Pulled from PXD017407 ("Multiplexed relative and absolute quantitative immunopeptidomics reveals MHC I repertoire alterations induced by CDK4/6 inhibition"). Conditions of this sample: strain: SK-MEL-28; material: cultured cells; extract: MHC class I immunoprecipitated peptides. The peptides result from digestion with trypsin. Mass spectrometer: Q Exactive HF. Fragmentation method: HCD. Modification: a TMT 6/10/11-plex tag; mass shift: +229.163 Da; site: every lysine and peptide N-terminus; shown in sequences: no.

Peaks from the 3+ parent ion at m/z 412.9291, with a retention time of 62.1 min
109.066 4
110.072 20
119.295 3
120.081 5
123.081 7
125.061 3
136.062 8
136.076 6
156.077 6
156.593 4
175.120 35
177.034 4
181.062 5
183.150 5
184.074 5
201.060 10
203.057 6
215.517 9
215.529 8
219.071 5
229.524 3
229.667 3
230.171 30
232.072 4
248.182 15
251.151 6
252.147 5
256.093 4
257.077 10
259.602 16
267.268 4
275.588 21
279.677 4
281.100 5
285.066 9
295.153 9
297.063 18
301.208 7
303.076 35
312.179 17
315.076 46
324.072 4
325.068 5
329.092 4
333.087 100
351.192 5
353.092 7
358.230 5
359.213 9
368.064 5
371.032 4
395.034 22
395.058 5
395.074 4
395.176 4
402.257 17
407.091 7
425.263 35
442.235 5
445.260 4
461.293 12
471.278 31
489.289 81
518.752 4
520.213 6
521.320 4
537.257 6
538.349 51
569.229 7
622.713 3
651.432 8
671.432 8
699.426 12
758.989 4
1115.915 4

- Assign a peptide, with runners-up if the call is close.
  ATSPIIIHR, confident, 99%

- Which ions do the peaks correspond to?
  - y1, 175.120
- y2, 312.179
- y2^2+, 156.593
- y3, 425.263
- y4, 538.349
- y5, 651.432
- b1, 301.208
- b2, 402.257
- b3, 489.289
- b5, 699.426
- y2-NH3, 295.153
- y4-NH3, 521.320
- b3-H2O, 471.278
- a3, 461.293
- a5, 671.432
- imm H, 110.072
- whole tag, 230.171

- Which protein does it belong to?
  Origin recognition complex subunit 3 (ORC3, Q9UBD5), residues 253 to 261.